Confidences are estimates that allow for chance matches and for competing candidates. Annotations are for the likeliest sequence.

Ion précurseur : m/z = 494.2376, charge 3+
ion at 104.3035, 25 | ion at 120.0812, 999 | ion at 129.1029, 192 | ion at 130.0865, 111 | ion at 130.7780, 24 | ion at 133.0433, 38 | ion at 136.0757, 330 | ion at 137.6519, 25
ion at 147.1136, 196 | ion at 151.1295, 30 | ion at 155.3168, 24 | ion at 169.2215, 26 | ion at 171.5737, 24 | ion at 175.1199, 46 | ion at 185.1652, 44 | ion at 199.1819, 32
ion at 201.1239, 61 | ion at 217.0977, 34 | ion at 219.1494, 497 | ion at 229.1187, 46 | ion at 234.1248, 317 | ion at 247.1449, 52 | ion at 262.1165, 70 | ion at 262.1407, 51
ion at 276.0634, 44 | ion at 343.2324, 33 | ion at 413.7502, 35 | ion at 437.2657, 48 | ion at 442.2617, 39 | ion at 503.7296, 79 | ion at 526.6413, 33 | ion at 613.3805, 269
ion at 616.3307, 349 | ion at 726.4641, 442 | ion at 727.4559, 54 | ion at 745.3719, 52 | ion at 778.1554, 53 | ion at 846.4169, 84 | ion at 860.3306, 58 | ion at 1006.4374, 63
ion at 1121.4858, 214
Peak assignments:
ion	m/z
Imm-F	120.08
a2	219.15
y5	616.33
y9	1121.49
y1	147.11
y1-H2O	129.10
y1-NH3	130.09
y7	846.42
y8^2	503.73
y8	1006.44
ID-CO internal	201.12
y6	745.37
b2	247.14
y2	262.14
ID internal	229.12
DC[+57.0215] internal	276.06
Imm-C(cam)	133.04
Top hit: FVIDC[+57.0215]TEPKEDK (99%)
Molecular formula: C64H101N15O23S | Share of listed intensity explained: 60% | Bond coverage: 8 of 11 | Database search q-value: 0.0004 | Species: Paramecium tetraurelia | Stretches of unproven order: F1-V2, P8-E10

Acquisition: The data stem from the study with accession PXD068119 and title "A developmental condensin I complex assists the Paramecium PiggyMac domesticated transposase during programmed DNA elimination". The sample material stems from Paramecium tetraurelia. Digested with trypsin. Instrument: timsTOF Pro 2.